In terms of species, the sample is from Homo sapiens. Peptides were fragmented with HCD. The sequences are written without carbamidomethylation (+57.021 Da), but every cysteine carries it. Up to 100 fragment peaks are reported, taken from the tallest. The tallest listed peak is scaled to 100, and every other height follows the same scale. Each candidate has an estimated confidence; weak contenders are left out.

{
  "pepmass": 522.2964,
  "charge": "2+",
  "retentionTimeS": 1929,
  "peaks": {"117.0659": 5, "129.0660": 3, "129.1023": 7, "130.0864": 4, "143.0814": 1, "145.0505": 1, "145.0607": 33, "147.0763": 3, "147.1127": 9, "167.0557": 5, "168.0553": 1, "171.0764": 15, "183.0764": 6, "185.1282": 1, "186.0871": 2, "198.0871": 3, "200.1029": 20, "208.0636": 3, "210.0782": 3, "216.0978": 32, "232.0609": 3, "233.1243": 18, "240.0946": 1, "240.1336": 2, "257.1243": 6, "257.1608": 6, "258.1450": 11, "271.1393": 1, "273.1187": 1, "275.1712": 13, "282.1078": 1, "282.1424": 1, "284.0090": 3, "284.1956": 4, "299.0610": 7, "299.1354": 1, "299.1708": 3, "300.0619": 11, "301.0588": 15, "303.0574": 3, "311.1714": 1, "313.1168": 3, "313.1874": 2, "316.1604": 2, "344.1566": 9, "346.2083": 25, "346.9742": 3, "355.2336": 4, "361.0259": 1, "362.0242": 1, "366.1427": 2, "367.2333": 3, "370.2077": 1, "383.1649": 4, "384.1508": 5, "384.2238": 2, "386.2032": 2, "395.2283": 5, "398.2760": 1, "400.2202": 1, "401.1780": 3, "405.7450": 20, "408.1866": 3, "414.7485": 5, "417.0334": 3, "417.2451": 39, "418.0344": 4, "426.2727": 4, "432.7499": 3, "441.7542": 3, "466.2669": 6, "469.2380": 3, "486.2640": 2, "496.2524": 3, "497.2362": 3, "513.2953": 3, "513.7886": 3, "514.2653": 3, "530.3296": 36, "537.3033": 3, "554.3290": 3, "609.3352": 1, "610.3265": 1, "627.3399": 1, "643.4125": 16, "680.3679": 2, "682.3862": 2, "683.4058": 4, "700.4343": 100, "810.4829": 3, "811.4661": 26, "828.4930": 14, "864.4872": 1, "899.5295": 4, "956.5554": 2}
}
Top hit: SGAQGLLAAQK
Chance of being right: 0.99
PTMs: none | Molecular formula: C44H78N14O15 | Theoretical neutral mass: 1042.5771 Da | Share of listed intensity explained: 72% | Protein match: Tyrosine--tRNA ligase, mitochondrial (YARS2, Q9Y2Z4) | Protein positions: 33-43 | Precursor neutral mass: 1042.578 Da | Residues the ladder does not order: none
Peak annotations: 117.0659 a2; 129.0660 internal-GA; 129.1023 y1-H2O; 130.0864 y1-NH3; 143.0814 internal-AA; 145.0607 b2; 147.1127 y1; 185.1282 internal-LA; 186.0871 internal-QG; 198.0871 b3-H2O; 200.1029 internal-AQ; 216.0978 b3; 257.1243 internal-GAQ; 257.1608 y2-H2O; 258.1450 y2-NH3; 271.1393 internal-AAQ; 275.1712 y2; 284.1956 internal-GLL; 299.1708 internal-QGL; 316.1604 a4; 344.1566 b4; 346.2083 y3; 355.2336 internal-GLLA; 370.2077 internal-AQGL; 383.1649 b5-H2O; 384.1508 b5-NH3; 384.2238 internal-LAAQ; 400.2202 y4-NH3; 401.1780 b5; 414.7485 y8(2+); 417.2451 y4; 441.7542 y9-NH3(2+); 486.2640 a6; 496.2524 b6-H2O; 497.2362 b6-NH3; 513.2953 precursor-H2O(2+); 514.2653 b6; 530.3296 y5; 609.3352 b7-H2O; 627.3399 b7; 643.4125 y6; 680.3679 b8-H2O; 683.4058 y7-NH3; 700.4343 y7; 811.4661 y8-NH3; 828.4930 y8; 899.5295 y9; 956.5554 y10